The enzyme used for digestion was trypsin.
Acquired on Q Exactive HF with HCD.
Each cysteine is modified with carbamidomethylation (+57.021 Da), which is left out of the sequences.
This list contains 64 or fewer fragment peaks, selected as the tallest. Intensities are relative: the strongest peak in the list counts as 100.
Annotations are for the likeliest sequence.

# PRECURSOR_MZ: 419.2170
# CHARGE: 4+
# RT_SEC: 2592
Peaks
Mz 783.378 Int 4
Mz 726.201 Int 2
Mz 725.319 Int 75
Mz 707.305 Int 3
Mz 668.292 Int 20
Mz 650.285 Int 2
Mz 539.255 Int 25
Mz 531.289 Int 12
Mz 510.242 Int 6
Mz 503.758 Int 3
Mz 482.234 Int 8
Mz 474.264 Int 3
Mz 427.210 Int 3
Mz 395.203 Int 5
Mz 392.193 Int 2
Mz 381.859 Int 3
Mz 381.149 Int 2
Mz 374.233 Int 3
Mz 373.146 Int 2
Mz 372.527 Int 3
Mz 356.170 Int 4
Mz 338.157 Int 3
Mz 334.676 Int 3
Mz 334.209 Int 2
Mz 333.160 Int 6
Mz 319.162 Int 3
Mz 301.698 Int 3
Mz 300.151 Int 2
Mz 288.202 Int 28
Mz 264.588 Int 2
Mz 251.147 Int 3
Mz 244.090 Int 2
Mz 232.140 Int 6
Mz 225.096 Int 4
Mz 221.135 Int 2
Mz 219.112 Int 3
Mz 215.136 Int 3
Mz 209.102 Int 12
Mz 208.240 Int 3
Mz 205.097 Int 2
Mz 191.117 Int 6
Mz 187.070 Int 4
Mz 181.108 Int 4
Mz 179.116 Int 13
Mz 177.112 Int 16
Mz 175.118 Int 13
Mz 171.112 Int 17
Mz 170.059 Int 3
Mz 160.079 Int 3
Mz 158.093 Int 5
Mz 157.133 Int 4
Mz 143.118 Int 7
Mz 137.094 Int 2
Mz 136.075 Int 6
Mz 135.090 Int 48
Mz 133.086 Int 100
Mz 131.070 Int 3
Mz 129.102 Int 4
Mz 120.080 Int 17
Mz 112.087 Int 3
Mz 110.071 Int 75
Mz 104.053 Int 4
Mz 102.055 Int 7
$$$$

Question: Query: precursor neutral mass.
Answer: A neutral mass of 1672.839 Da follows from (m/z − 1.00728) × 4.

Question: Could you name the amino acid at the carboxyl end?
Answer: R, that is, arginine.

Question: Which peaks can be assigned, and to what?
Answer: 110.071 [Imm-H], 288.202 [y2], 120.080 [Imm-F], 175.118 [y1], 209.102 [b2], 531.289 [y5], 510.242 [b5-H2O], 333.160 [b6(2+)], 158.093 [y1-NH3], 181.108 [a2], 356.170 [b3], 783.378 [y7], 427.210 [b4], 381.859 [b10(3+)], 338.157 [b3-H2O], 112.087 [Imm-R-NH3], 503.758 [b9(2+)], 334.676 [y6(2+)], 474.264 [y4], 244.090 [GAD internal], 381.149 [N(+0.98)HGA internal], 392.193 [y7(2+)]

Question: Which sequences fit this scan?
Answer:
#1 HAFATHLLN(+0.98)HGADLR | 99%

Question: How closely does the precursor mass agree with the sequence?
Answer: Compared with the calculated m/z (419.2181), the error amounts to -2.7 ppm.

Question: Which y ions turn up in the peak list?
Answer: y1, y2, y4, y5, y6 and y7.